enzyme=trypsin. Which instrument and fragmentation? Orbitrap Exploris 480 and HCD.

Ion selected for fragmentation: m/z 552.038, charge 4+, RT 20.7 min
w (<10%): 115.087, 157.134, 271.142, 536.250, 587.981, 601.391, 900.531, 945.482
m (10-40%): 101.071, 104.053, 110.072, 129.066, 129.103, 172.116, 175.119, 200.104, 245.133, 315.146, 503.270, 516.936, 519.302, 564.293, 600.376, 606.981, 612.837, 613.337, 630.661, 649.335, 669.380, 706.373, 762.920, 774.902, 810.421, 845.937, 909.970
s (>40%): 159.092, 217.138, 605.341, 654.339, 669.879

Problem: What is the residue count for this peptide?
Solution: Residues: 21.

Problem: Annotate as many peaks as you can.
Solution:
101.071,int AG-CO
104.053,immonium M
110.072,immonium H
129.066,int AG
175.119,y1
200.104,int AAG
217.138,a2
245.133,b2
271.142,int AAGA
516.936,y13(3+)
564.293,y15(3+)
587.981,y16(3+)
605.341,y10(2+)
606.981,y17(3+)
630.661,y18(3+)
654.339,y19(3+)
706.373,y12(2+)
774.902,y13(2+)
810.421,y14(2+)
845.937,y15(2+)
909.970,y17(2+)
945.482,y18(2+)

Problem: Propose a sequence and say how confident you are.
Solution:
- MIAAGAAAHSDHGRDIIETLR 99%

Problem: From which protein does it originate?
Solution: anaerobic carbon-monoxide dehydrogenase (SAMN02745219_00173, A0A1M6AJZ4, Desulfofundulus thermosubterraneus), residues 83 to 103.